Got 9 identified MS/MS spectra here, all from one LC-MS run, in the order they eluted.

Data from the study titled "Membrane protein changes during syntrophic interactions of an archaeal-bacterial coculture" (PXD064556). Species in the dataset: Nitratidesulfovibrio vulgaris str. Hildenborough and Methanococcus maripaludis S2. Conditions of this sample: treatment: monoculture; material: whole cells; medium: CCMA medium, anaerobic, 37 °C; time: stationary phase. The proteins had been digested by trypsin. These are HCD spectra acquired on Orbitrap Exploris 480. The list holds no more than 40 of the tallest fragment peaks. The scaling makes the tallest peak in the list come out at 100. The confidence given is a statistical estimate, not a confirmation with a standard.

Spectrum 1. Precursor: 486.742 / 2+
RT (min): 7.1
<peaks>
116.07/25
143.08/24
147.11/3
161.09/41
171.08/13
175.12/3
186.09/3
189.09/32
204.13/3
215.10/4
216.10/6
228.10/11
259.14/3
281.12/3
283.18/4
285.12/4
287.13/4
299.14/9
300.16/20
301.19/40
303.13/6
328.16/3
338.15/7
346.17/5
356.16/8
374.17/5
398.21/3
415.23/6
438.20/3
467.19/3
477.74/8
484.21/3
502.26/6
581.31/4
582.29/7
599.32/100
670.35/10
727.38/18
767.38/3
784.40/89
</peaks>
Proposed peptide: STGGAPSNPGK (confidence 99%)
Modified residues: none
Matched intensity: 85%
Taxon: Methanococcus maripaludis
Order not fixed by the main ion series: S1-T2
Identified fragments:
147.11: y1+
204.13: y2+
301.19: y3+
415.23: y4+
502.26: y5+
599.32: y6+
300.16: y6++
670.35: y7+
727.38: y8+
784.40: y9+
189.09: b2+
303.13: b4+
374.17: b5+
283.18: y3-H2O+
398.21: y4-NH3+
581.31: y6-H2O+
582.29: y6-NH3+
171.08: b2-H2O+
228.10: b3-H2O+
285.12: b4-H2O+
356.16: b5-H2O+
161.09: a2+
346.17: a5+
477.74: precursor-H2O++
186.09: GGA internal
216.10: TGG internal
281.12: PSN-H2O internal
287.13: TGGA internal
299.14: PSN internal

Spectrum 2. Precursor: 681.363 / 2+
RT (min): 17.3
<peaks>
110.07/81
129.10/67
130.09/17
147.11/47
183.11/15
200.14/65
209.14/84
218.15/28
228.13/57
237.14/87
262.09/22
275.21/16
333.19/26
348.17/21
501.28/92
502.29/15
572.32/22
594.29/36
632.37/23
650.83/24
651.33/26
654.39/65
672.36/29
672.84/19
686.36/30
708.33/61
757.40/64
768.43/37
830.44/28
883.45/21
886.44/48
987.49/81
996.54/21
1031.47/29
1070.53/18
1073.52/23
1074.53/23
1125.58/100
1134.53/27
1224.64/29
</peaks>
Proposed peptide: HVELDNPPEIAK (confidence 99%)
Modified residues: none
Matched intensity: 58%
Taxon: Methanococcus maripaludis
Order not fixed by the main ion series: P7-E9
Identified fragments:
147.11: y1+
218.15: y2+
654.39: y6+
768.43: y7+
883.45: y8+
996.54: y9+
1125.58: y10+
1224.64: y11+
237.14: b2+
594.29: b5+
708.33: b6+
1031.47: b9+
129.10: y1-H2O+
130.09: y1-NH3+
200.14: y2-H2O+
348.17: b3-H2O+
209.14: a2+
672.36: precursor-H2O++
672.84: precursor-NH3++
110.07: imm H
Further peaks fit a co-eluting peptide: INM(ox)TEANAPAWK, charge 2, m/z 681.33; its peaks: b2+ 228.13, y2+ 333.19, y4+ 501.28, y5+ 572.32, y6+ 686.36, y7+ 757.40, y8+ 886.44, y9+ 987.49

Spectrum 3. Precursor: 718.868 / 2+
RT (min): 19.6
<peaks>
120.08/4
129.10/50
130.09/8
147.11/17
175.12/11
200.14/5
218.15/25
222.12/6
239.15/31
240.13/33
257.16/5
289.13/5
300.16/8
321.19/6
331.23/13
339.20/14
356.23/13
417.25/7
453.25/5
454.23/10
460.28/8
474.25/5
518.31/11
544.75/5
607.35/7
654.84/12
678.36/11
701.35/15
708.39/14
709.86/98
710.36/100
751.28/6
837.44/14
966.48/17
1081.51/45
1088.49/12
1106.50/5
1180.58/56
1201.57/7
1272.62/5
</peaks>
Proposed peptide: QKVDEETFEIAK (confidence 99%)
Modified residues: none
Matched intensity: 88%
Taxon: Methanococcus maripaludis
Order not fixed by the main ion series: none
Identified fragments:
147.11: y1+
218.15: y2+
331.23: y3+
460.28: y4+
607.35: y5+
708.39: y6+
837.44: y7+
966.48: y8+
1081.51: y9+
1180.58: y10+
654.84: y11++
257.16: b2+
356.23: b3+
1106.50: b9+
129.10: y1-H2O+
130.09: y1-NH3+
200.14: y2-H2O+
239.15: b2-H2O+
240.13: b2-NH3+
339.20: b3-NH3+
453.25: b4-H2O+
454.23: b4-NH3+
1088.49: b9-H2O+
544.75: b9-H2O++
1201.57: b10-H2O+
1272.62: b11-H2O+
709.86: precursor-H2O++
710.36: precursor-NH3++
120.08: imm F

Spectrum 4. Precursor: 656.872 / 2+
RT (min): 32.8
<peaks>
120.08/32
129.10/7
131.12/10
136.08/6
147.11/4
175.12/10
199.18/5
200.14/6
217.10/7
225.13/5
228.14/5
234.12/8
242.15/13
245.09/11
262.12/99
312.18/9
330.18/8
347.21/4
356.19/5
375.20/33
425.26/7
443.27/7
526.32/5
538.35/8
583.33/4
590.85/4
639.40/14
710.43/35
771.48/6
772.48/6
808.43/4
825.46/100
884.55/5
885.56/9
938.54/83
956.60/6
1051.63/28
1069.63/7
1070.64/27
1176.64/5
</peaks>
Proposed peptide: FNIIDATLIHR (confidence 99%)
Modified residues: none
Matched intensity: 77%
Taxon: Methanococcus maripaludis
Order not fixed by the main ion series: none
Identified fragments:
175.12: y1+
312.18: y2+
425.26: y3+
538.35: y4+
639.40: y5+
710.43: y6+
825.46: y7+
938.54: y8+
1051.63: y9+
526.32: y9++
583.33: y10++
262.12: b2+
375.20: b3+
808.43: y7-NH3+
245.09: b2-NH3+
234.12: a2+
347.21: a3+
200.14: NI-CO internal
228.14: NI internal
120.08: imm F
Further peaks fit a co-eluting peptide: LQNALNNLGLLK, charge 2, m/z 655.90; its peaks: y1+ 147.11, b2+ 242.15, b3+ 356.19, y7+ 771.48, y8+ 884.55, y10+ 1069.63

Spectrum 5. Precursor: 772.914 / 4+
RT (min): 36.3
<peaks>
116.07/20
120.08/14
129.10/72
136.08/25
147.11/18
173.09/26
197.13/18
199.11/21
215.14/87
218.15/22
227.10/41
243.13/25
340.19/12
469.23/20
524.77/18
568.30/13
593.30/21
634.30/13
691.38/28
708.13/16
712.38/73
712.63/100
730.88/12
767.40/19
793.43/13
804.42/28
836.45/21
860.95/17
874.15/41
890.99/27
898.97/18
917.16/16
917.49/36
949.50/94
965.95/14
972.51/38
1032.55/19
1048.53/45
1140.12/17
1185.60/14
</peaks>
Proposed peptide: ELPELEVSKTELLFFKHPTQVEFEAK (confidence 99%)
Modified residues: none
Matched intensity: 78%
Taxon: Methanococcus maripaludis
Order not fixed by the main ion series: E1-L2, S8-K9, T10-E11, F15-K16, P18-E24
Identified fragments:
147.11: y1+
218.15: y2+
1048.53: y9+
524.77: y9++
1185.60: y10+
593.30: y10++
730.88: y12++
804.42: y13++
860.95: y14++
917.49: y15++
1032.55: y17++
1140.12: y19++
793.43: y20+++
836.45: y21+++
874.15: y22+++
917.16: y23+++
949.50: y24+++
712.38: y24++++
243.13: b2+
340.19: b3+
469.23: b4+
129.10: y1-H2O+
215.14: a2+
199.11: PT internal
227.10: PE internal
568.30: PELEV internal
120.08: imm F
712.63: y24++++ M+1

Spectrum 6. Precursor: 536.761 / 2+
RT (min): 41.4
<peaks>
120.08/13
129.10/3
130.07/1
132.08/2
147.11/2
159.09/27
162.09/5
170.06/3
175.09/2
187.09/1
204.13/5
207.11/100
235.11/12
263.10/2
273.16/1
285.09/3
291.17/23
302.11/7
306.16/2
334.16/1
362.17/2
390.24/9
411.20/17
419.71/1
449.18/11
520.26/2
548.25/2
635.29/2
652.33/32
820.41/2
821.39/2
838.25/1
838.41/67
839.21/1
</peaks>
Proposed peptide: SFWDFVSGK (confidence 99%)
Modified residues: none
Matched intensity: 93%
Taxon: Methanococcus maripaludis
Order not fixed by the main ion series: S1-F2, D4-F5
Identified fragments:
147.11: y1+
204.13: y2+
291.17: y3+
390.24: y4+
652.33: y6+
838.41: y7+
419.71: y7++
235.11: b2+
129.10: y1-H2O+
273.16: y3-H2O+
820.41: y7-H2O+
411.20: y7-NH3++
207.11: a2+
263.10: DF internal
302.11: WD internal
306.16: FW-CO internal
334.16: FW internal
362.17: DFV internal
449.18: FWD internal
548.25: WDFV internal
120.08: imm F
159.09: imm W

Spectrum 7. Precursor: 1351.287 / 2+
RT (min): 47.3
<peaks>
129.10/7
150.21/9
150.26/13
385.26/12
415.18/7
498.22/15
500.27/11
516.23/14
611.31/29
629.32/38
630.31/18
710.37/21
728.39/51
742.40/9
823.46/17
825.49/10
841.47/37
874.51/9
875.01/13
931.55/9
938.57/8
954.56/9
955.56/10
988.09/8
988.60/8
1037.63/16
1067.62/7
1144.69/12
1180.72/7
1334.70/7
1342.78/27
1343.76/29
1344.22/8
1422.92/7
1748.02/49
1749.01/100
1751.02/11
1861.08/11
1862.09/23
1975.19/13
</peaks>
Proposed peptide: EVADTIVIIPNDKLLEIVQNVPLR (confidence 90%)
Modified residues: none
Matched intensity: 73%
Taxon: Methanococcus maripaludis
Order not fixed by the main ion series: E1-D4, P10-L14, V18-V21, P22-R24
Identified fragments:
385.26: y3+
825.49: y7+
938.57: y8+
1067.62: y9+
1180.72: y10+
1748.02: y15+
874.51: y15++
1861.08: y16+
415.18: b4+
516.23: b5+
629.32: b6+
728.39: b7+
841.47: b8+
954.56: b9+
498.22: b5-H2O+
611.31: b6-H2O+
710.37: b7-H2O+
823.46: b8-H2O+
1342.78: precursor-NH3++
875.01: y15++ M+1
955.56: b9+ M+1
1749.01: y15+ M+1
1862.09: y16+ M+1

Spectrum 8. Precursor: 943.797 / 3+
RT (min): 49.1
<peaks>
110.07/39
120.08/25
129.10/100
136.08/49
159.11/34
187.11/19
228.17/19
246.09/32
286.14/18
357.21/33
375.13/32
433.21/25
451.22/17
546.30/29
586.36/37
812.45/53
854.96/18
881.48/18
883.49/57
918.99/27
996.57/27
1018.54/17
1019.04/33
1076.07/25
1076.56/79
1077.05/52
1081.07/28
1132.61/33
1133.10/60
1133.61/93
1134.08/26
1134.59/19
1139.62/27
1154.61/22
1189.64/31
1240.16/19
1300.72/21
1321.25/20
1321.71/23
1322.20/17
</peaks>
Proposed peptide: NMEFFGNLDYANILDDERAVELLK (confidence 90%)
Modified residues: none
Matched intensity: 24%
Taxon: Methanococcus maripaludis
Order not fixed by the main ion series: N1-M2, G6-D9, Y10-I13, L14-K24
Identified fragments:
1300.72: y11+
881.48: y15++
1081.07: y19++
1154.61: y20++
246.09: b2+
375.13: b3+
129.10: y1-H2O+
120.08: imm F
136.08: imm Y
Further peaks fit a co-eluting peptide: VKEPLKSEFELFKEGQILFTYLHLAPEPQLTK, charge 4, m/z 944.02; its peaks: b2+ 228.17, b3+ 357.21, y5+ 586.36, y7+ 812.45, y8+ 883.49, y9+ 996.57

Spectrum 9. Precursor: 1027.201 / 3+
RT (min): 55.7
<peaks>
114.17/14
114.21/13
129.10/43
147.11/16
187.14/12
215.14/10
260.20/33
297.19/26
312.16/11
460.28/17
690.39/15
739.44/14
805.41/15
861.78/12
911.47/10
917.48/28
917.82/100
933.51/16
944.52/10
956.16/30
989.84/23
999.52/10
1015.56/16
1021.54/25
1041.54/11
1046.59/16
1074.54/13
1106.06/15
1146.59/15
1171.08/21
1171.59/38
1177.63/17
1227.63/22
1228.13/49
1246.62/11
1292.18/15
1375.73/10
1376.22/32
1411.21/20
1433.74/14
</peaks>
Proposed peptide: ITDPAKLMEFIEQEEKMLKDMVAEIK (confidence 99%)
Modified residues: none
Matched intensity: 58%
Order not fixed by the main ion series: I1-T2, P4-K6, M8-E9, I11-K16, M21-V22, A23-E24
Identified fragments:
147.11: y1+
260.20: y2+
460.28: y4+
690.39: y6+
805.41: y7+
933.51: y8+
1046.59: y9+
1177.63: y10+
1171.08: y19++
1227.63: y20++
1375.73: y23++
917.48: y23+++
215.14: b2+
739.44: b7+
999.52: b9+
1146.59: b10+
129.10: y1-H2O+
312.16: b3-H2O+
187.14: a2+
297.19: PAK internal
1171.59: y19++ M+1
1228.13: y20++ M+1
1376.22: y23++ M+1